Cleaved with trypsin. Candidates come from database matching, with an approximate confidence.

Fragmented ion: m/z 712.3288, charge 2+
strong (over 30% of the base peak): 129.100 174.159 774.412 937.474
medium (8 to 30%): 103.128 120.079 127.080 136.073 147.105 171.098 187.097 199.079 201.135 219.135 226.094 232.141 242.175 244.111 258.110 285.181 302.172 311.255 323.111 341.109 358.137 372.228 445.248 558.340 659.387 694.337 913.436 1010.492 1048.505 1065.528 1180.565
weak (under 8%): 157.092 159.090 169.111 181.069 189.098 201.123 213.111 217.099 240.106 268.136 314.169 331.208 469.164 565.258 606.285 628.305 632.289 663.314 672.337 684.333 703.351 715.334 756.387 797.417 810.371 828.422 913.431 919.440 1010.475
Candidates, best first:
1. ENDQYDTLNVGR	very high
Elemental formula: C58H90N18O24
Mass error: +3.9 ppm
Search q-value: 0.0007
Residues the ladder does not order: E1-N2, G11-R12
Annotation:
- 136.07: imm. Y
- 232.14: y2
- 331.21: y3
- 341.11: b3-18
- 358.14: int(NDQ)
- 445.25: y4
- 469.16: b4-18
- 558.34: y5
- 659.39: y6
- 756.39: y7-18
- 774.41: y7
- 937.47: y8
- 1048.51: y9-17
- 1065.53: y9
- 1180.57: y10